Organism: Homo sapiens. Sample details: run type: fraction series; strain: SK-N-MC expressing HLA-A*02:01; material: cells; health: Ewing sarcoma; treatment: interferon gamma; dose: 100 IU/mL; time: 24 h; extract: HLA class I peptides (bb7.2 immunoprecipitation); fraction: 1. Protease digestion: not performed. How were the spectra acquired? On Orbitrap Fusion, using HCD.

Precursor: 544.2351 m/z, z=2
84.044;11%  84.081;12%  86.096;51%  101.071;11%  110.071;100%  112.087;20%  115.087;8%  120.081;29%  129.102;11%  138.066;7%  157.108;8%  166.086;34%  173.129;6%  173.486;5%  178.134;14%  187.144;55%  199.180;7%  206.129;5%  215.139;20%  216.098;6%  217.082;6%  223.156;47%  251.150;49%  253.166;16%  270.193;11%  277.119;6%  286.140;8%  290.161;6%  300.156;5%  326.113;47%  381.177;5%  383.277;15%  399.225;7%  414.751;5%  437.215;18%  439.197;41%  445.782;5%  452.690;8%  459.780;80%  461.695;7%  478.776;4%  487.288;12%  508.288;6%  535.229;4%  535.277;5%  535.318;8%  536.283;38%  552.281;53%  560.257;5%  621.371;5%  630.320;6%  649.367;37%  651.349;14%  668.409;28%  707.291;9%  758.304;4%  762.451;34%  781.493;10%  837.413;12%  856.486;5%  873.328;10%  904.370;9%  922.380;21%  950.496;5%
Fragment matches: 166.086 y1 +F; 381.177 y3 +SQ; 873.328 y7; 215.139 b2 +TL; 560.257 b5 +SEE; 707.291 b6 +M[Oxidation]; 922.380 b8 +SQ; 277.119 y2-NH3; 904.370 b8-H2O; 187.144 a2; 535.229 parent-H2O^2; 84.044 E-H2O immonium; 86.096 L/I immonium; 101.071 Q immonium; 120.081 F immonium
Peptide: TLSEEM[Oxidation]SQF (0.99)
Theoretical neutral mass: 1086.4539 Da; Error: +1.6 ppm; Intensity explained: 24%; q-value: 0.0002; Protein: DNA-dependent protein kinase catalytic subunit (PRKDC, P78527); Position in protein: 2035-2043; Protein's organism: Homo sapiens; Order taken from the database: T1-L2, S3-E5, S7-Q8